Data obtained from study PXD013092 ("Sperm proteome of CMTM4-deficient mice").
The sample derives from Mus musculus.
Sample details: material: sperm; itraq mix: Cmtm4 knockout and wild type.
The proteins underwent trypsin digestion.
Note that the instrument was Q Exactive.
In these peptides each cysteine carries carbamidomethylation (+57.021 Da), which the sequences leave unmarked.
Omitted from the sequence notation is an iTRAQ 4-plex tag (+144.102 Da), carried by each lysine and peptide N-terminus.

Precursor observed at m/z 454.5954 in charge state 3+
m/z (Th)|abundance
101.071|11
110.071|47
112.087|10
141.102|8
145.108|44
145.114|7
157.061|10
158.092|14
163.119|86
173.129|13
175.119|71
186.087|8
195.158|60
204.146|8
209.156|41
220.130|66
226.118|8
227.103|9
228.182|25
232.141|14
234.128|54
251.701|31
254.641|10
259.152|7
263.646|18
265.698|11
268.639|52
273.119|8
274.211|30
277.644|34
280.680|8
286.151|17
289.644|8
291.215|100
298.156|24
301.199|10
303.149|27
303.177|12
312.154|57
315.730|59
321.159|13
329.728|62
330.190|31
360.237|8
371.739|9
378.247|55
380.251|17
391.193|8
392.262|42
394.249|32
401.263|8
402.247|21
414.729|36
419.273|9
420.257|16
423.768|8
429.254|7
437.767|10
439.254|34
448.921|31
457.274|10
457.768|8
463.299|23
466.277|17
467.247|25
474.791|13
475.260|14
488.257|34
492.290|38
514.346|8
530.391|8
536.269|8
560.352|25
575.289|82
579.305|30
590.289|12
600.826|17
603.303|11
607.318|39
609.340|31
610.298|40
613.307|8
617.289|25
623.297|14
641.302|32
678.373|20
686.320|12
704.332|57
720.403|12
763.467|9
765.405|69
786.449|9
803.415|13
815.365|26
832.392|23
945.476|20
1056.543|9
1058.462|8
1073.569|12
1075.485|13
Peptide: KLQESGQQR, confident
Intensity explained: 27% | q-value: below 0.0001 | Protein: Chitobiosyldiphosphodolichol beta-mannosyltransferase (Alg1, Q921Q3) | Protein positions: 440-448 | Protein's organism: Mus musculus
Annotated peaks:
mz,ion
101.071,Imm-Q
112.087,Imm-R-NH3
145.108,intact tag
158.092,y1-NH3
175.119,y1
209.156,b1++
265.698,b2++
273.119,int(SGQ)
286.151,y2-NH3
303.177,y2
329.728,b3++
394.249,b4++
429.254,b5-NH3++
437.767,b5++
448.921,precursor-NH3+++
457.274,b6-H2O++
457.768,b6-NH3++
466.277,b6++
488.257,y4
530.391,b2
575.289,y5
686.320,y6-H2O
704.332,y6
815.365,y7-NH3
832.392,y7
945.476,y8